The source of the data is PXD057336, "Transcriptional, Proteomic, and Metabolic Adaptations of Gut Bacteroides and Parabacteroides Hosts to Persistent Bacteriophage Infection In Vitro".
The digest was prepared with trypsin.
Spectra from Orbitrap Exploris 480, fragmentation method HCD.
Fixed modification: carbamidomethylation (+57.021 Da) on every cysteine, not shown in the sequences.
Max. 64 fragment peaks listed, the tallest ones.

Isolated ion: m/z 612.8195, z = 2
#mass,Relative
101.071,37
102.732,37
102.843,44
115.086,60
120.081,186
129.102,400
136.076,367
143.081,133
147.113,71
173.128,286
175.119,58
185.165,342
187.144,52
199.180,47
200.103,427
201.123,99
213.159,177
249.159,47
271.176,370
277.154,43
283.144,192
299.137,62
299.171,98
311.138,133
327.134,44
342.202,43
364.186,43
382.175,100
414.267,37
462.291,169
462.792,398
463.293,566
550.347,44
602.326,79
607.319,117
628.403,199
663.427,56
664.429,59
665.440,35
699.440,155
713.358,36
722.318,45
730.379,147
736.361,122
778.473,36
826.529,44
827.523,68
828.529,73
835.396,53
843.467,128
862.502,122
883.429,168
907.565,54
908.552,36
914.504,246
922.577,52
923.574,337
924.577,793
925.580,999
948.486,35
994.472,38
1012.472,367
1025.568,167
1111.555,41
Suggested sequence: FYALQELANR, 98%
Modified residues: none
Molecular formula: C56H85N15O16
Theoretical neutral mass: 1223.6299 Da
Bonds covered: 5 of 9
Order not fixed by the main ion series: F1-Y2, E6-N9
Identified fragments:
- 175.12: y1
- 602.33: y5
- 730.38: y6
- 843.47: y7
- 914.50: y8
- 311.14: b2
- 382.18: b3
- 713.36: y6-NH3
- 283.14: a2
- 101.07: imm(Q)
- 120.08: imm(F)
- 136.08: imm(Y)
Looks chimeric with: SIYYAPGTLLK [z=2] - y1 147.11, b2 201.12, b3 364.19, y6 628.40, y7 699.44, y8 862.50, y9 1025.57